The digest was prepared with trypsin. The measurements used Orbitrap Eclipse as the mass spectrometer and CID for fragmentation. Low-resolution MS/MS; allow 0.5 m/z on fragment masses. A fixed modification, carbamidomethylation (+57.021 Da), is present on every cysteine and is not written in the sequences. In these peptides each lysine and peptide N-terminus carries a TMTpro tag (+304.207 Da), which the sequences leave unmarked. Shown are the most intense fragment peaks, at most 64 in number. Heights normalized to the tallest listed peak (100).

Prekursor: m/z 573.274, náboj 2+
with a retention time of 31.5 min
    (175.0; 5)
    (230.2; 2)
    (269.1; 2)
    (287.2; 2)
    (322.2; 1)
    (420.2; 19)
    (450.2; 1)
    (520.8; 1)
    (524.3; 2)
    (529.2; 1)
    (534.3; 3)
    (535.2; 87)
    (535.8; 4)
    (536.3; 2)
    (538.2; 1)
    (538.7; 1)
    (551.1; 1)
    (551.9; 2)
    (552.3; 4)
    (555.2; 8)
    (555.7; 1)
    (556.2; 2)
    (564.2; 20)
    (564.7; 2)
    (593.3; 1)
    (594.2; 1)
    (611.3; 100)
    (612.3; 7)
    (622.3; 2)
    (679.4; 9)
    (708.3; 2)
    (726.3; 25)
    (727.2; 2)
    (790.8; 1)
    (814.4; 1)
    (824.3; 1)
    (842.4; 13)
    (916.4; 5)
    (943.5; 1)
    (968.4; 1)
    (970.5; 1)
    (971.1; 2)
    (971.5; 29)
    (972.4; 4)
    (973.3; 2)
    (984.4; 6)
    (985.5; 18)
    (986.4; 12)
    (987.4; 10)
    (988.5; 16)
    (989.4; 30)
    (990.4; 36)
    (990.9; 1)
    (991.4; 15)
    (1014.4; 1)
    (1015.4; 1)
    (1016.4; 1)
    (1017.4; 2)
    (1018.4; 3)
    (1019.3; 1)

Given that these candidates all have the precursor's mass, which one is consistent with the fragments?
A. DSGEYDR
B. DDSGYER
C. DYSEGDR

DDSGYER, choice B. b and y ions with a match: 5 for A, 10 for B and 4 for C.

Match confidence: 99%
Assignments:
175.0,y1
524.3,y4
611.3,y5
726.3,y6
420.2,b1
535.2,b2
622.3,b3
679.4,b4
842.4,b5
971.5,b6
287.2,y2-17
564.2,parent-18^2
612.3,y5 isotope
727.2,y6 isotope
972.4,b6 isotope